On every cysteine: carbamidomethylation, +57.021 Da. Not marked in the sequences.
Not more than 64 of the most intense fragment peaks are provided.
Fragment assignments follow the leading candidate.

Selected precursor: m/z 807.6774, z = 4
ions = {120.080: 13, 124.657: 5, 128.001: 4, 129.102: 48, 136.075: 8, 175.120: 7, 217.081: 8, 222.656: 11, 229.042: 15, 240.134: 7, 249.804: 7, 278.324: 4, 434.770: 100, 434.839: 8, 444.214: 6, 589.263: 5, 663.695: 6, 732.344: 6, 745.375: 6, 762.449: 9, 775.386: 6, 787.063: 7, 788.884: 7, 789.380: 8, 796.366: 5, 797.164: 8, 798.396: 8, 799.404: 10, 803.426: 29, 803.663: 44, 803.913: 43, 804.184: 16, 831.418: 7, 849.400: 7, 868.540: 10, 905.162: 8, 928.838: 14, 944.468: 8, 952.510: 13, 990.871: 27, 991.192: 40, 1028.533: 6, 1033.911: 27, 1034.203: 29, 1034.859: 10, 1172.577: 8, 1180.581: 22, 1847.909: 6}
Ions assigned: 175.120: y1 +R; 222.656: y3++ +RI; 868.540: y7; 434.770: y7++; 762.449: y13++; 905.162: y23+++; 928.838: y24+++ +A; 952.510: y25+++ +A; 990.871: y26+++ +D; 444.214: b4; 796.366: b14++; 1180.581: b21++; 240.134: b2-H2O; 803.426: precursor-NH3++++; 136.075: imm(Y)
Peptide call: KEDAANNYARGHYTIGKEIIDPVLDRIR
Chance of being right: 90%
Next best: n/a
Calculated monoisotopic mass: 3226.6847 Da | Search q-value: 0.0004 | Observed mass: 3226.680 Da | Residues the ladder does not order: K1-E2, N6-T14, G16-D21, P22-D25, R26-I27

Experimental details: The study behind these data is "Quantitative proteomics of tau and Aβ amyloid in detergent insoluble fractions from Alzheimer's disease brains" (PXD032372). Sample origin: Homo sapiens. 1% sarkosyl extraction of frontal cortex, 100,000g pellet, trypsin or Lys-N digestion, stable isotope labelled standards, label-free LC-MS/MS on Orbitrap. Sample details: material: frontal cortex; clinical group: Alzheimer's disease. Digested with Lys-N. Acquired on Orbitrap Eclipse with HCD.